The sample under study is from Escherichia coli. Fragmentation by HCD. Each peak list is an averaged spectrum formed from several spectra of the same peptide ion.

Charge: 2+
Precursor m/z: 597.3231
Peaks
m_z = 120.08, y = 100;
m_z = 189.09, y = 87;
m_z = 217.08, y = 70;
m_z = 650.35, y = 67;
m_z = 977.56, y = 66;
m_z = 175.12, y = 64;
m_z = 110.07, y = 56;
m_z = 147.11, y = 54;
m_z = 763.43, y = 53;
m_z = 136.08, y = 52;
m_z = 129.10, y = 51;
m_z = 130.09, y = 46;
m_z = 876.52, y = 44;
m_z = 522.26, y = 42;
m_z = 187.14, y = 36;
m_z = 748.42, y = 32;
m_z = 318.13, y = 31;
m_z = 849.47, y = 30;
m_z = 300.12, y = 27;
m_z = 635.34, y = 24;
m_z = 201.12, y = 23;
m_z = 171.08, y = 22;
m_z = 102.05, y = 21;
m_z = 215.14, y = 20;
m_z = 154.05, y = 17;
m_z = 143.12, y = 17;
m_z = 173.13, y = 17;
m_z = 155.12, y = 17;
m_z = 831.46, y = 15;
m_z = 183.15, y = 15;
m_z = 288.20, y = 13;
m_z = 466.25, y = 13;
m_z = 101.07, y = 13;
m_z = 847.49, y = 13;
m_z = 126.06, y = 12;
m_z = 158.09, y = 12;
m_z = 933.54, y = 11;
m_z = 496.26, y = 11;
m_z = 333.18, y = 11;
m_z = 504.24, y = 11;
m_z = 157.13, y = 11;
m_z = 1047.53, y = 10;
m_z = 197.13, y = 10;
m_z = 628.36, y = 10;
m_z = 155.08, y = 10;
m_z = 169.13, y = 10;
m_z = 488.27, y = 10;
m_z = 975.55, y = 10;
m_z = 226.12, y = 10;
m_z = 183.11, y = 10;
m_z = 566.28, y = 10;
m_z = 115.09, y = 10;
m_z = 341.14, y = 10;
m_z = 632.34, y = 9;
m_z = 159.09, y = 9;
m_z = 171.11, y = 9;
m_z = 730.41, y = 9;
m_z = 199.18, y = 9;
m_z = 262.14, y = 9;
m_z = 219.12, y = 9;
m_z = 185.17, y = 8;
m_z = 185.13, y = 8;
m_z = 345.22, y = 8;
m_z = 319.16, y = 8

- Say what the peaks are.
  a2 189.09
b2 217.08
y6 650.35
y9 977.56
y1 147.11
y7 763.43
y1-H2O 129.10
y1-NH3 130.09
y8 876.52
b3 318.13
b3-H2O 300.12
imm(E) 102.05
int(PLVGD(na)) 504.24
b10 1047.53
y3 341.14
y6-H2O 632.34

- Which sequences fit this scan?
  SETLLPLVGDK and a sodium ion in place of a proton (+21.982 Da), position not fixed by the fragments (0.99)

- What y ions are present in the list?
  y1, y3, y6, y7, y8 and y9.

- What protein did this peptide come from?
  Sulfite reductase [NADPH] flavoprotein alpha-component (cysJ, P38038), residues 338 to 348.

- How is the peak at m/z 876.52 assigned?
  The peak at m/z 876.52 is the ion y8, which here means the last 8 residues (LLPLVGDK), charge 1+.